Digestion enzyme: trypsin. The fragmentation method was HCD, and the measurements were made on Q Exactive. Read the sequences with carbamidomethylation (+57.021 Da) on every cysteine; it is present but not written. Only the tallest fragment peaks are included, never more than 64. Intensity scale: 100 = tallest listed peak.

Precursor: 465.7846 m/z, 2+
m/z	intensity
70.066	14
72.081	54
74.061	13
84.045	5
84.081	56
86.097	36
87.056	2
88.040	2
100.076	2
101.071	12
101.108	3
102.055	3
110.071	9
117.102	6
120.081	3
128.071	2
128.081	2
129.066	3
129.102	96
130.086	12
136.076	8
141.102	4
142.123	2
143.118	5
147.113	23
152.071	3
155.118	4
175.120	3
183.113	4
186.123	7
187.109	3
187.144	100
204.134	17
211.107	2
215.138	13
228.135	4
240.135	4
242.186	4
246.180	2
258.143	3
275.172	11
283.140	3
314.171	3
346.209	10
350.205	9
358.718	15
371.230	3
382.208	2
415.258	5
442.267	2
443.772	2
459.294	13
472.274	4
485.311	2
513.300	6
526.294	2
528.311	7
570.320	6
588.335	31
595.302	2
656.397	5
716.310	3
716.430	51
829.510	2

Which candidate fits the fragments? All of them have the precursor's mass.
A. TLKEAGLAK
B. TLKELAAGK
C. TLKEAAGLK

Candidate B. Match counts for b and y ions: 9 for A, 13 for B and 9 for C.

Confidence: 0.99
Fragment ions: 74.061 (a1), 84.045 (E-H2O immonium), 84.081 (K-NH3 immonium), 86.097 (L/I immonium), 101.071 (int AG-CO), 101.108 (K immonium), 102.055 (E immonium), 129.066 (int AG), 129.102 (y1-H2O), 130.086 (y1-NH3), 147.113 (y1), 186.123 (y2-H2O), 187.109 (y2-NH3), 187.144 (a2), 204.134 (y2), 215.138 (b2), 242.186 (int LK), 258.143 (y3-NH3), 275.172 (y3), 314.171 (int ELA), 346.209 (y4), 350.205 (y7-NH3^2+), 358.718 (y7^2+), 371.230 (int LKE), 415.258 (y8^2+), 442.267 (y5-NH3), 459.294 (y5), 472.274 (b4), 570.320 (y6-H2O), 588.335 (y6), 656.397 (b6), 716.430 (y7), 829.510 (y8)